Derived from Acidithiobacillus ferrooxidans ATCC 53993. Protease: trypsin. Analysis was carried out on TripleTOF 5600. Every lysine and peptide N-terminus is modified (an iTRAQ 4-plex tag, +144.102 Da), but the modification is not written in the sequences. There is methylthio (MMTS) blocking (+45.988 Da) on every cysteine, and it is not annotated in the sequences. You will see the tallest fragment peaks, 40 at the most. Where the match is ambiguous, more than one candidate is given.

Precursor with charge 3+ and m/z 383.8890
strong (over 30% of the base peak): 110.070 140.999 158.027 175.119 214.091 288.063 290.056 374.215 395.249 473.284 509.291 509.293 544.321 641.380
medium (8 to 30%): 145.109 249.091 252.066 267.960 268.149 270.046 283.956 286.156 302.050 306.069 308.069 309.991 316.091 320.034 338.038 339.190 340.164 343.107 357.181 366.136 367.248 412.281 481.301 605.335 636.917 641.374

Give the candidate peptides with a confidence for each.
IHNPAVAQR
Reliability: very high
Other possibilities: none in contention

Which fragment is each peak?
110.070 immonium H | 145.109 whole tag | 175.119 y1 | 374.215 y3 | 395.249 b2 | 473.284 y4 | 481.301 a3 | 509.293 b3 | 544.321 y5 | 641.374 y6

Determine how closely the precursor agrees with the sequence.
The m/z calculates to 383.8918, so the error is -7.3 ppm.